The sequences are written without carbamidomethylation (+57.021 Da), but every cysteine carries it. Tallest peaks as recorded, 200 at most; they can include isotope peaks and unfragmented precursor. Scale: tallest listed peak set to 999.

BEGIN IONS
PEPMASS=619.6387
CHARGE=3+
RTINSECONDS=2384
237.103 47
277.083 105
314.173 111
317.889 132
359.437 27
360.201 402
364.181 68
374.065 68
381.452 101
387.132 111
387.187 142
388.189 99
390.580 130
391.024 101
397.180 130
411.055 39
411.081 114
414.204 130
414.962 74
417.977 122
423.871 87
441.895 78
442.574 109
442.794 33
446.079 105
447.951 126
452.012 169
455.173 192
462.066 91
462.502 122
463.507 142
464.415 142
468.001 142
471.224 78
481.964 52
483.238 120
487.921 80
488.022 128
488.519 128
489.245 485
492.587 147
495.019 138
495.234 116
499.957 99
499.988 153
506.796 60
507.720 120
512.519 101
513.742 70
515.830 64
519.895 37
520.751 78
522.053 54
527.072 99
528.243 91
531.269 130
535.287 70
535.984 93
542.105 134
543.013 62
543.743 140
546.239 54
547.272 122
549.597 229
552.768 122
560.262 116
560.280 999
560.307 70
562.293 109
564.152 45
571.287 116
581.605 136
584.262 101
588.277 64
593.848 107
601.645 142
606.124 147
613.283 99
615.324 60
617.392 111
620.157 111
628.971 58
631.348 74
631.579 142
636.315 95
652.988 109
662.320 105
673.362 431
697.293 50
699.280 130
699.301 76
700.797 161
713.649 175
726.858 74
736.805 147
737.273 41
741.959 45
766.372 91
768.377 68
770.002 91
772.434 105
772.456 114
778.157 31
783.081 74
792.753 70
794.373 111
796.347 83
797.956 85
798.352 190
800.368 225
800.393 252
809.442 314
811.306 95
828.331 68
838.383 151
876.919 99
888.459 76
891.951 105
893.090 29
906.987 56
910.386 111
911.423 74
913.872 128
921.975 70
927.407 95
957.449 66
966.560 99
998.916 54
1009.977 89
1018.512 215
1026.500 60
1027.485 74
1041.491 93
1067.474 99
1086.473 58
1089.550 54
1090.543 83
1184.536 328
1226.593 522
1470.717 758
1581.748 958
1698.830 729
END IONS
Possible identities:
* SAVEPFHAMDVLAEANR [99%]
PTMs: none
Formula: C80H125N23O26S
Source protein: aspartate transaminase (BruAb1_0922, Q57DJ8)
Location: 8-24
Organism: Brucella abortus
Neutral mass: 1855.894 Da
Order not fixed by the main ion series: S1-A2, P5-F6, M9-D10, A15-R17
Annotation:
mz,ion
360.20,y3 +ANR
489.25,y4 +E
560.28,y5 +A
673.36,y6 +L
772.43,y7 +V
1018.51,y9 +MD
1089.55,y10 +A
1226.59,y11 +H
1470.72,y13 +PF
800.39,y14²⁺ +E
1698.83,y15 +V
387.19,b4
768.38,b7 +PFH
1184.54,b11
471.22,y4-H2O
726.86,y13-H2O²⁺
1581.75,y14-H2O
876.92,y16-NH3²⁺
1067.47,b10-H2O
314.17,int. LAE
455.17,int. HAMD
584.26,int. PFHAM

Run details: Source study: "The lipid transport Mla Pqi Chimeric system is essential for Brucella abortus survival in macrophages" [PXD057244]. The origin of the sample is Brucella abortus. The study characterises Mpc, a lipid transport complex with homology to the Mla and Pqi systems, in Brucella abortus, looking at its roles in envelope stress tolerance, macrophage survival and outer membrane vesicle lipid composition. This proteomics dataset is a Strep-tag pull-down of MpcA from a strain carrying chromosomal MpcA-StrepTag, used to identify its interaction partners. The sample: material: cell lysate; extract: Strep-tag affinity pull-down of MpcA (MagStrep XT beads). Peptides were produced with trypsin as the protease. Source instrument: timsTOF Pro.